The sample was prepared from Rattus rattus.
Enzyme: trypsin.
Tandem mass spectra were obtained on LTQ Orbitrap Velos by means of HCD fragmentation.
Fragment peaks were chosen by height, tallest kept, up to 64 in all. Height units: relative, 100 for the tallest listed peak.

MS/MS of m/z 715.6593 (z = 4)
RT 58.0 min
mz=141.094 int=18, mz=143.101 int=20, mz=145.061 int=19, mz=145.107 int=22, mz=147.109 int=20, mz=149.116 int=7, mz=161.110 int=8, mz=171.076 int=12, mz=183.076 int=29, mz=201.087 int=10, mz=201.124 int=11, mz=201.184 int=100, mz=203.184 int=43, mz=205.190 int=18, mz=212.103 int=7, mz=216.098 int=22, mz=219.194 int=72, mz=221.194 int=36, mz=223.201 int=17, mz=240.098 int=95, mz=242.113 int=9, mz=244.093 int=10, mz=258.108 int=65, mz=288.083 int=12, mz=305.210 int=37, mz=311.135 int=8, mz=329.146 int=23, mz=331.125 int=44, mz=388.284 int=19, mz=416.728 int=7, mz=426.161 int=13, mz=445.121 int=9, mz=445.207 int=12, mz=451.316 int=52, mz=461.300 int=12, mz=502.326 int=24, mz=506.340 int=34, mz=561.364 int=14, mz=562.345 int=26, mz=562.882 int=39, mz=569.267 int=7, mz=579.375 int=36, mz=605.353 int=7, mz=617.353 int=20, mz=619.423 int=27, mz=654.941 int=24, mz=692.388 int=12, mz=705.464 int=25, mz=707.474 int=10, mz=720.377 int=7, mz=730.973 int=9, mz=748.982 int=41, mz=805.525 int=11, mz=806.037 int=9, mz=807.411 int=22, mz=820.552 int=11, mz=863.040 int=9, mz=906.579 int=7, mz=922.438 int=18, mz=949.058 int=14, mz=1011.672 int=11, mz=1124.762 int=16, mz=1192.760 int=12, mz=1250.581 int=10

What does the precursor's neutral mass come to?
The calculation (m/z − 1.00728) × 4 returns 2858.608 Da.

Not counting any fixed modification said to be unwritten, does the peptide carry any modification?
Yes. Modification list: acetylation on the N-terminus, an iTRAQ 8-plex tag on K7, an iTRAQ 8-plex tag on K17 and an iTRAQ 8-plex tag on K19.

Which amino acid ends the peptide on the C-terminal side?
Lysine [K].

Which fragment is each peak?
y1+ +K(+304.21) 451.316; y2+ +Q 579.375; y3+ +K(+304.21) 1011.672; y3++ 506.340; y4+ +L 1124.762; y4++ 562.882; y5++ +I 619.423; y6++ +A 654.941; y7++ +T 705.464; y8++ +S 748.982; y9++ +L 805.525; y10++ +D 863.040; y12++ +GD 949.058; b2+ +(+42.01)-AS 201.087; b3+ +G 258.108; b4+ +A 329.146; b10+ 1250.581; y2-H2O+ 561.364; y2-NH3+ 562.345; b2-H2O+ 183.076; b3-H2O+ 240.098; b4-H2O+ 311.135; b5-H2O+ 426.161; int SG 145.061; int LS 201.124; int SGA 216.098; int GAD 244.093; int GDD 288.083; int SGAD 331.125; int K(+304.21)GD 605.353; int DSK(+304.21)G 692.388; int K(+304.21)GDD 720.377; cleaved tag 305.210; y9++ M+1 806.037

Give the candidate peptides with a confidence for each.
(+42.01)-ASGADSK(+304.21)GDDLSTAILK(+304.21)QK(+304.21) - very strong, 99%

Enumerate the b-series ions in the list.
b2, b3, b4 and b10.